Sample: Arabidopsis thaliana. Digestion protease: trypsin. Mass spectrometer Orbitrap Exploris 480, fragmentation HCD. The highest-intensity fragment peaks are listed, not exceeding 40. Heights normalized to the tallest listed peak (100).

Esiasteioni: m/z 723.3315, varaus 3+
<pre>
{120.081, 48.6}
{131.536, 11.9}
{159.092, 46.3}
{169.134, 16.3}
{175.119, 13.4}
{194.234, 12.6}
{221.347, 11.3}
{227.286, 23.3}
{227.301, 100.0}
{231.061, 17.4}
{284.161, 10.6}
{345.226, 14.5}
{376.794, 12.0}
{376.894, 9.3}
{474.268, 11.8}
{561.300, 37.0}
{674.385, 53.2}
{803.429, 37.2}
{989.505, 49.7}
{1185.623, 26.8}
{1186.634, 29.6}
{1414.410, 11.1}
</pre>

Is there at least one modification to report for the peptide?
Modified: yes (methylthio (MMTS) blocking on C8).

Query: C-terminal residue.
Arginine, written R.

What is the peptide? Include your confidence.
{"DDFGGQTC(+45.99)LPVWELSEGIR": "99%"}

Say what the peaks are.
mz,ion
120.081,imm(F)
159.092,imm(W)
175.119,y(1)
231.061,b(2)
345.226,y(3)
474.268,y(4)
561.300,y(5)
674.385,y(6)
803.429,y(7)
989.505,y(8)
1185.623,y(10)
1186.634,y(10)+i